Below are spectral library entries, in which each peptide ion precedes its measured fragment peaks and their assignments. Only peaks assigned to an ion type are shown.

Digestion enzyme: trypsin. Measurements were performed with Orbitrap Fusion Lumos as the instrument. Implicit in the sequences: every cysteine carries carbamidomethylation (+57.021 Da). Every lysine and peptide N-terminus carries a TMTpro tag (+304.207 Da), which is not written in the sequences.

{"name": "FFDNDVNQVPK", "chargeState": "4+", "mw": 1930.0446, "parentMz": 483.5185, "mz": [120.080, 230.077, 243.109, 274.690, 305.214, 329.147, 345.103, 424.288, 451.320, 452.283, 548.373, 571.358, 599.350, 714.379, 828.417, 925.433, 926.425, 943.448, 1042.523, 1156.570], "height": [22, 5, 6, 19, 11, 3, 5, 7, 28, 49, 100, 4, 20, 16, 4, 3, 4, 32, 5, 3], "assignment": ["immonium F", "int DN", "int NQ", "y2²⁺", "intact tag", "int NDV", "int DND", "a1", "y1", "b1", "y2", "a2", "b2", "b3", "b4", "b5-H2O", "b5-NH3", "b5", "b6", "b7"]}
Confidence: near certain

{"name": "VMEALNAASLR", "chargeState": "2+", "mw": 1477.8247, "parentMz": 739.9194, "mz": [271.176, 288.202, 299.170, 305.214, 332.127, 358.208, 375.235, 376.288, 404.283, 429.245, 446.271, 535.323, 614.325, 631.349, 636.370, 664.366, 717.395, 730.913, 735.403, 744.435, 815.472, 820.496, 848.487, 926.507, 944.517, 962.531, 1033.568, 1075.554, 1104.599, 1173.625, 1191.632, 1286.707, 1287.692], "height": [10, 7, 4, 48, 9, 11, 12, 35, 72, 6, 8, 25, 12, 16, 6, 45, 5, 12, 71, 15, 66, 5, 33, 4, 29, 24, 26, 100, 19, 13, 8, 6, 4], "assignment": ["y2-NH3", "y2", "int ALN", "intact tag", "int MEA", "y3-NH3", "y3", "a1", "b1", "y4-NH3", "y4", "b2", "y6-NH3", "y6", "a3", "b3", "b4-H2O", "prec-H2O²⁺", "b4", "y7", "y8", "a5", "b5", "y9-H2O", "y9", "b6", "b7", "y10", "b8", "b9-H2O", "b9", "b10-H2O", "b10-NH3"]}
Confidence: near certain

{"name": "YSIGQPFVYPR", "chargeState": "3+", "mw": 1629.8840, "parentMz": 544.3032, "mz": [120.081, 175.119, 186.087, 217.133, 245.128, 255.145, 272.171, 305.214, 344.196, 389.715, 418.208, 435.234, 440.282, 468.278, 507.258, 527.315, 534.302, 537.299, 555.309, 640.398, 650.383, 668.393, 681.370, 725.415, 778.423, 825.479, 853.473, 889.455, 906.480, 946.475, 947.479, 963.503, 964.507], "height": [8, 6, 10, 22, 20, 18, 16, 4, 16, 9, 9, 23, 9, 30, 3, 9, 45, 28, 100, 13, 8, 29, 44, 26, 84, 6, 14, 3, 1, 6, 6, 3, 4], "assignment": ["immonium F", "y1", "int GQ", "int PF-CO", "int PF", "y2-NH3", "y2", "intact tag", "int PFV", "y6²⁺", "y3-NH3", "y3", "a1", "b1", "int PFVY", "a2", "y4", "b2-H2O", "b2", "a3", "b3-H2O", "b3", "y5", "b4", "y6", "a5", "b5", "y7-NH3", "y7", "y8-NH3", "y8-NH3+i", "y8", "y8+i"]}
Confidence: near certain

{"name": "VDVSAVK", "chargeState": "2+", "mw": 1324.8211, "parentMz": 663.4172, "mz": [305.214, 376.289, 404.282, 451.320, 519.311, 550.388, 618.380, 621.426, 705.409, 708.457, 776.447, 807.530, 875.521, 922.547], "height": [53, 14, 26, 100, 53, 14, 16, 13, 9, 17, 19, 13, 12, 10], "assignment": ["intact tag", "a1", "b1", "y1", "b2", "y2", "b3", "y3", "b4", "y4", "b5", "y5", "b6", "y6"]}
Confidence: near certain